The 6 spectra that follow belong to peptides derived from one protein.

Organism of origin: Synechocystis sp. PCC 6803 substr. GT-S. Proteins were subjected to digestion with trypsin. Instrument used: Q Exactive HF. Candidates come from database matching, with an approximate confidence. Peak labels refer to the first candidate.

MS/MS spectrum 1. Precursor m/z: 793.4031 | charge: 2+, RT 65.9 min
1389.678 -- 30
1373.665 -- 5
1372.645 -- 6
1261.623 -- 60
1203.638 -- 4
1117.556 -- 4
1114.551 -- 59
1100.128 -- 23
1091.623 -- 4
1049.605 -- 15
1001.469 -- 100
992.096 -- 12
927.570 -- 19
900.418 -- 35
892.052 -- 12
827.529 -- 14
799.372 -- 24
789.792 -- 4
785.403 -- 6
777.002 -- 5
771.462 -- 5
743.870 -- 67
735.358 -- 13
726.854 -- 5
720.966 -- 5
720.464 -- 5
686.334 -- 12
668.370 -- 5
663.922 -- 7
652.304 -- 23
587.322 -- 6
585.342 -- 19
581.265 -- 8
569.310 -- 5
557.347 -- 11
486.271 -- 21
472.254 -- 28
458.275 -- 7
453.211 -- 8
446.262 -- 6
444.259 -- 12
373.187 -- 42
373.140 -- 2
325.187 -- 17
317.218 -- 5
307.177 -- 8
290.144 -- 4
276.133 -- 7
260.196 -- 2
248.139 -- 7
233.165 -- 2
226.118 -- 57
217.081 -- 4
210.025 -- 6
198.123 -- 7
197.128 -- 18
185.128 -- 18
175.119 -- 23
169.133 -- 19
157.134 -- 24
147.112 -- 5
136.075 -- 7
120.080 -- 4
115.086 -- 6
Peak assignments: 175.119: y1, 290.144: y2, 453.211: y3, 581.265: y4, 652.304: y5, 799.372: y6, 900.418: y7, 1001.469: y8, 1114.551: y9, 1261.623: y10, 1389.678: y11, 743.870: y12^2, 197.128: b2, 325.187: b3, 472.254: b4, 585.342: b5, 1372.645: y11-NH3, 686.334: y11-H2O^2, 735.358: y12-NH3^2, 307.177: b3-H2O, 668.370: b6-H2O, 169.133: a2, 444.259: a4, 557.347: a5, 198.123: internal-PQ-CO, 226.118: internal-PQ, 248.139: internal-QF-CO, 276.133: internal-QF, 373.187: internal-PQF, 486.271: internal-PQFI, 587.322: internal-PQFIT, 120.080: Imm-F, 136.075: Imm-Y
Peptide call: VPQFITTFAQYDR
Match probability: 99%
Runners-up: none in contention

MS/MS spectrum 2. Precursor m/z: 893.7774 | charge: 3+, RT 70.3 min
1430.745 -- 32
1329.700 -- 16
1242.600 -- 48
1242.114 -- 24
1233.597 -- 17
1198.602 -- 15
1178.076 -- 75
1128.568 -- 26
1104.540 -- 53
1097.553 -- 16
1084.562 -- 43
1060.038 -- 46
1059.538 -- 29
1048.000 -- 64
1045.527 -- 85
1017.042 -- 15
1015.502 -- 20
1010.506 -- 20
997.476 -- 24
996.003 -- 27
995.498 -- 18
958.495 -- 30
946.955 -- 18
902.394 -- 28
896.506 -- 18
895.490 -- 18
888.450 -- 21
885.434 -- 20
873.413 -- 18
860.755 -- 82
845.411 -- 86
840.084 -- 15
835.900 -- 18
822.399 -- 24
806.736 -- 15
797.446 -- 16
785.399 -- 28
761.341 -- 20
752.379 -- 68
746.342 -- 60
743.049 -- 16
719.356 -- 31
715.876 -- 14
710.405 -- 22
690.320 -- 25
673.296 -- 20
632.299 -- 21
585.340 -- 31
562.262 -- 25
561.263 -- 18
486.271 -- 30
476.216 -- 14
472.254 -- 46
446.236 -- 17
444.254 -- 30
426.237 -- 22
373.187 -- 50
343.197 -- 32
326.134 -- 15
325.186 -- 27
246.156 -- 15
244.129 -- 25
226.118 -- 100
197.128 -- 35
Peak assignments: 326.134: y3, 562.262: y5, 690.320: y6, 902.394: y8, 873.413: y15^2, 946.955: y16^2, 997.476: y17^2, 1048.000: y18^2, 1104.540: y19^2, 1178.076: y20^2, 1242.114: y21^2, 860.755: y22^3, 197.128: b2, 325.186: b3, 472.254: b4, 585.340: b5, 995.498: b17^2, 1059.538: b18^2, 673.296: y6-NH3, 1233.597: y21-NH3^2, 373.187: internal-PQF, 486.271: internal-PQFI, 996.003: b17^2 isotope, 1060.038: b18^2 isotope
Peptide call: VPQFITTFAQYDRPLPDQHVYGS
Match probability: 99%
Runners-up: none in contention

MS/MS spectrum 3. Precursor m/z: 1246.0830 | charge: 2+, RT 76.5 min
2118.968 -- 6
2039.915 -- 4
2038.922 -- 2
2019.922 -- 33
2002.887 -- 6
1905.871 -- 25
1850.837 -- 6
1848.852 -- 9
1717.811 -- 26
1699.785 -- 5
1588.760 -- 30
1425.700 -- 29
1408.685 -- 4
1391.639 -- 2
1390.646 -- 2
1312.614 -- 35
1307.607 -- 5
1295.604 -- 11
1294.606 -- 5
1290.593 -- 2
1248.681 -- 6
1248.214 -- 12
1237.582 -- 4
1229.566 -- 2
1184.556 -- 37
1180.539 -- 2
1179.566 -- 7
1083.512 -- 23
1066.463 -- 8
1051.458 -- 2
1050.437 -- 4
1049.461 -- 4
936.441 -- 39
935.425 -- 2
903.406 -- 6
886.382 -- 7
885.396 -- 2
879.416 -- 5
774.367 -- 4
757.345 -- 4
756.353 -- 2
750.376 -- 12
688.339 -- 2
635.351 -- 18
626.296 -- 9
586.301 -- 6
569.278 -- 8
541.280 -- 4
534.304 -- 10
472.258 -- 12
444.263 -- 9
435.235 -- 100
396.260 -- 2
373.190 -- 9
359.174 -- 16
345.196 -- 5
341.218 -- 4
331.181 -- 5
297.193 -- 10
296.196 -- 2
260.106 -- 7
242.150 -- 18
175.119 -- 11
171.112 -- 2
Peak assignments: 175.119: y1, 435.235: y3, 534.304: y4, 635.351: y5, 750.376: y6, 879.416: y7, 936.441: y8, 1083.512: y9, 1184.556: y10, 1312.614: y11, 1425.700: y12, 1588.760: y13, 1717.811: y14, 1848.852: y15, 1905.871: y16, 2019.922: y17, 2118.968: y18, 171.112: b2, 242.150: b3, 373.190: b4, 472.258: b5, 586.301: b6, 774.367: b8, 903.406: b9, 1066.463: b10, 1179.566: b11, 1307.607: b12, 1294.606: y11-H2O, 1295.604: y11-NH3, 1699.785: y14-H2O, 2002.887: y17-NH3, 1180.539: y21-H2O^2, 569.278: b6-NH3, 626.296: b7-NH3, 756.353: b8-H2O, 757.345: b8-NH3, 885.396: b9-H2O, 886.382: b9-NH3, 1290.593: b12-NH3, 1390.646: b13-H2O, 1391.639: b13-NH3, 2038.922: b19-H2O, 2039.915: b19-NH3, 345.196: a4, 444.263: a5, 1237.582: parent-NH3^2, 260.106: internal-GAM, 359.174: internal-GAMV
Peptide call: IGAMVNGMEYLQTFGEDTVPYR
Match probability: 99%
Runners-up: none in contention

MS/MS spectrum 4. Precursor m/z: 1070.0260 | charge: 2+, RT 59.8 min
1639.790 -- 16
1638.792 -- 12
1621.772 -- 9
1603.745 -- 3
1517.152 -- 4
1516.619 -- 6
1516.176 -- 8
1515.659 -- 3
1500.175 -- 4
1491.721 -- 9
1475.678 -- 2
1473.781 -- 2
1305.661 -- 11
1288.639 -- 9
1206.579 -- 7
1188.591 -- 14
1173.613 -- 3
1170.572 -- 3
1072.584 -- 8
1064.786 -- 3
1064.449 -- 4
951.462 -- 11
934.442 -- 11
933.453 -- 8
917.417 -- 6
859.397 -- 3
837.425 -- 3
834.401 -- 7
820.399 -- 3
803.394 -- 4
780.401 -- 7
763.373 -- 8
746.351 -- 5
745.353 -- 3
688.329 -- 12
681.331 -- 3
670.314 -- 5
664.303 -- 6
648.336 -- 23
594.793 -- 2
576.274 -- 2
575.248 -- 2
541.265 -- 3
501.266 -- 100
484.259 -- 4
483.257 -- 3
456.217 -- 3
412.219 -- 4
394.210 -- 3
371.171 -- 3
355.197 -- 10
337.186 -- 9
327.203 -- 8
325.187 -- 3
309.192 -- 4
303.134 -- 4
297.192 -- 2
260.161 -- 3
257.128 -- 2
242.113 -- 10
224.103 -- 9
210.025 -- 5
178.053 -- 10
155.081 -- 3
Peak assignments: 260.161: y3, 501.266: y6, 648.336: y7, 834.401: y9, 1188.591: y13, 155.081: b2, 325.187: b4, 681.331: b7, 780.401: b8, 837.425: b9, 951.462: b10, 1206.579: b13, 1305.661: b14, 1491.721: b16, 1638.792: b17, 483.257: y6-H2O, 1170.572: y13-H2O, 664.303: b7-NH3, 763.373: b8-NH3, 820.399: b9-NH3, 934.442: b10-NH3, 1288.639: b14-NH3, 1621.772: b17-NH3, 297.192: a4, 224.103: internal-PGS-H2O, 242.113: internal-PGS, 355.197: internal-PSAV, 412.219: internal-PSAVG, 456.217: internal-VNNQ, 541.265: internal-PSAVGE, 1639.790: b17 isotope
Peptide call: GPAVNNQVGNPSAVGEFPGSLGA
Match probability: 99%
Runners-up: none in contention

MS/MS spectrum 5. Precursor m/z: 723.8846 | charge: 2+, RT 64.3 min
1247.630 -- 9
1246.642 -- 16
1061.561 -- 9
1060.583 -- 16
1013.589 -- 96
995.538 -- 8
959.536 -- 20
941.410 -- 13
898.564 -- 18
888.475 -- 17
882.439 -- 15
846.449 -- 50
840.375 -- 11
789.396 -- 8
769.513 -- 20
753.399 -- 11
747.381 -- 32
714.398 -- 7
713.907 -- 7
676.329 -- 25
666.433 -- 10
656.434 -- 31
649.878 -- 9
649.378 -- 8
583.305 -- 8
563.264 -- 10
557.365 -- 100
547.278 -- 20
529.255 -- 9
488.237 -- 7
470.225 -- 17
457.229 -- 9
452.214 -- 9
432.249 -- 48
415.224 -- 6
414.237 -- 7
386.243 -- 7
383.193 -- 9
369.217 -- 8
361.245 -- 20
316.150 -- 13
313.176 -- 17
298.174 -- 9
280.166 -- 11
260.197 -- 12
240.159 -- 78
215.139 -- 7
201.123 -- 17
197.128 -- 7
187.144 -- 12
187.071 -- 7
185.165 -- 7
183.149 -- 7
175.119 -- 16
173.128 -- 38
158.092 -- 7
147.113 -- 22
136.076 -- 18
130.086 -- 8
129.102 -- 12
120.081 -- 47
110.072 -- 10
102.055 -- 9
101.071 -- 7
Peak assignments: 175.119: y1, 563.264: y4, 747.381: y6, 846.449: y7, 959.536: y8, 1060.583: y9, 1246.642: y11, 201.123: b2, 316.150: b3, 488.237: b5, 158.092: y1-NH3, 470.225: b5-H2O, 583.305: b6-H2O, 995.538: b10-NH3, 173.128: a2, 101.071: Imm-Q, 102.055: Imm-E
Peptide call: SIDATIVAIQEMR
Match probability: 99%
Runners-up: none in contention

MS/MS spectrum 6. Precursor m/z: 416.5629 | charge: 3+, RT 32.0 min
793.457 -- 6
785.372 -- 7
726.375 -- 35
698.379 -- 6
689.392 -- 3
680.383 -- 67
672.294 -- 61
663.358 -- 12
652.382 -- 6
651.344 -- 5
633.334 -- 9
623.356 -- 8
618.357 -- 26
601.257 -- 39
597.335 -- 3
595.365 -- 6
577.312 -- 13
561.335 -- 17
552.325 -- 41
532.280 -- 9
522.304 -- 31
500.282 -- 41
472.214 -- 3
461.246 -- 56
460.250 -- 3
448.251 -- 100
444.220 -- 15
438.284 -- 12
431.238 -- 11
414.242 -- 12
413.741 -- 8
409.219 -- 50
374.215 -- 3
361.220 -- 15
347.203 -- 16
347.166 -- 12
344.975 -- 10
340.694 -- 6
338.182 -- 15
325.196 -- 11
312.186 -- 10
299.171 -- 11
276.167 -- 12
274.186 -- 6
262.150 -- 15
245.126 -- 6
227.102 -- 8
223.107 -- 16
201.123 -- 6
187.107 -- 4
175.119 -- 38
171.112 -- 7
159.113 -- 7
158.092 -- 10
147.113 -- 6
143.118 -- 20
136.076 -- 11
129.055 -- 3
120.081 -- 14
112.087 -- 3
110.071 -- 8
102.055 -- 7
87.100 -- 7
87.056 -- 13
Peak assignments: 175.119: y1, 338.182: y2, 409.219: y3, 522.304: y4, 651.344: y5, 500.282: b4, 597.335: b5, 299.171: b5^2, 726.375: b6, 158.092: y1-NH3, 633.334: y5-H2O, 698.379: a6, 102.055: Imm-E, 112.087: Imm-R-NH3, 136.076: Imm-Y
Peptide call: IRTEPEIAYR
Match probability: 99%
Runners-up: none in contention

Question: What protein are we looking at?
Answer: Phycobiliprotein ApcE (apcE, Q55544).

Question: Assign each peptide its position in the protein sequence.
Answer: SIDATIVAIQEMR (191-203), VPQFITTFAQYDR (427-439), VPQFITTFAQYDRPLPDQHVYGS (427-449), GPAVNNQVGNPSAVGEFPGSLGA (488-510), IRTEPEIAYR (700-709), IGAMVNGMEYLQTFGEDTVPYR (835-856).

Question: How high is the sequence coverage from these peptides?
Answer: 91 of 896 residues, which is 10%.